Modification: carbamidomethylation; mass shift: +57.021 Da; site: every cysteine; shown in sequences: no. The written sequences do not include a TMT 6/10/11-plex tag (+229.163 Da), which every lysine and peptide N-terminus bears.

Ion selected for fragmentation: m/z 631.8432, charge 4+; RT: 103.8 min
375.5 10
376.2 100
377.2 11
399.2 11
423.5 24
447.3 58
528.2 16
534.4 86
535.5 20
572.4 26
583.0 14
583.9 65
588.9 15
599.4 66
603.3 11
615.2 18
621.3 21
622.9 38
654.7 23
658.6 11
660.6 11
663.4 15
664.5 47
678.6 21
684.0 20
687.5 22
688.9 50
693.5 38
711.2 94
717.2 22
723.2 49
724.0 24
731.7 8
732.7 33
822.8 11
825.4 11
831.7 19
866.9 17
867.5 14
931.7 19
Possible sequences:
#1 SLS(ph)DPKPLSPTAEESAK (0.55)
#2 S(ph)LSDPKPLSPTAEESAK (0.35)
#3 SLSDPKPLS(ph)PTAEESAK (0.05)
The fragments leave the site open.
From protein: Protein bassoon (Bsn, O88737)
Location: 2858-2874
Taxon: Mus musculus
Neutral mass: 2523.344 Da
Explained peaks (first sequence): {"y1": 376.2, "y2": 447.3, "y3": 534.4, "y4": 663.4, "b8^2": 688.9, "b9^2": 732.7, "b11^2": 831.7, "b12^2": 866.9, "b13^2": 931.7, "b6^2 or b7-98^2": 583.9, "y1 M+1": 377.2, "y3 M+1": 535.5}

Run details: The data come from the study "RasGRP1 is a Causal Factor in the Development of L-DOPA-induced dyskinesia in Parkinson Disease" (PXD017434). Origin (species): Mus musculus. Enzyme: trypsin. Instrument used: Orbitrap Fusion. Fragmentation used: CID. Expect fragment mass errors of up to 0.5 m/z.